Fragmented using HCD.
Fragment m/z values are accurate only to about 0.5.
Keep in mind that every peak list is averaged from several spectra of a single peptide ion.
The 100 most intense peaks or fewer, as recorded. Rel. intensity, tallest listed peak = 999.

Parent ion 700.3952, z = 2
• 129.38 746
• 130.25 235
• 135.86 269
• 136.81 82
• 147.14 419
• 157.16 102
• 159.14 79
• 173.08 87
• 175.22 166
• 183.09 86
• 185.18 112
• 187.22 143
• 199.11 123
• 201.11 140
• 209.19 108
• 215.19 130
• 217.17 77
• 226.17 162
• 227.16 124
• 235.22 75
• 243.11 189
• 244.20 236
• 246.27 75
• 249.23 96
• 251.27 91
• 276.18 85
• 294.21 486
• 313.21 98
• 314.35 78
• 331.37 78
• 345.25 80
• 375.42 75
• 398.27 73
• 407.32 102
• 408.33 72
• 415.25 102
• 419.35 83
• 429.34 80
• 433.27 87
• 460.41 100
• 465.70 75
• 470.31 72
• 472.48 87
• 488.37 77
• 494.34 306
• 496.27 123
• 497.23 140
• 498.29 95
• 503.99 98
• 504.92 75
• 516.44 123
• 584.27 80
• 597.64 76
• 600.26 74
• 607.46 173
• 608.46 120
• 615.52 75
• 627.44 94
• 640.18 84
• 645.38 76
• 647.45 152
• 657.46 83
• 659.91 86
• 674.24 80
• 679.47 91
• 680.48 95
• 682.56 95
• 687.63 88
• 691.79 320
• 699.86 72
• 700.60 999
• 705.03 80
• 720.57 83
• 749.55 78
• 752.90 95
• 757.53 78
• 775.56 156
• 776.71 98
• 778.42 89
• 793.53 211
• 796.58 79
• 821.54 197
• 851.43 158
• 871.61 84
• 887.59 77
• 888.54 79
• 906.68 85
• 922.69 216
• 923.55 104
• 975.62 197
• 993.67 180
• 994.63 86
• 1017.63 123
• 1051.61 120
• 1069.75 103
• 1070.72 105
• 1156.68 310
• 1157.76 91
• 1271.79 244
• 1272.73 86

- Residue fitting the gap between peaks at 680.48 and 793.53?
  For a gap of 113.05, the match is leucine or isoleucine (L/I), with residue mass 113.08.

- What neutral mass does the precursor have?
  1398.776 Da, calculated as (m/z − 1.00728) × 2.

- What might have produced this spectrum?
  1. KDSFTTIISIFK, 0.99

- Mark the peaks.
  294.21 y2 | 147.14 y1 | 691.79 precursor-H2O²⁺ | 1156.68 y10 | 494.34 y4 | 1271.79 y11 | 244.20 b2 | 922.69 y8 | 793.53 b7 | 975.62 b9-H2O | 821.54 y7 | 993.67 b9 | 607.46 y5 | 226.17 b2-H2O | 923.55 y8 isotope | 1069.75 y9 | 407.32 y3 | 313.21 b3-H2O | 680.48 b6 | 1157.76 y10 isotope | 994.63 b9 isotope | 1272.73 y11 isotope | 276.18 y2-H2O | 720.57 y6 | 888.54 b8-H2O | 331.37 b3

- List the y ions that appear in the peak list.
  y1, y2, y3, y4, y5, y6, y7, y8, y9, y10 and y11.

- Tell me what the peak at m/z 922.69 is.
  m/z 922.69 is y8: the last 8 residues (TTIISIFK), charge 1+.

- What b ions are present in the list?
  b2, b3, b6, b7 and b9.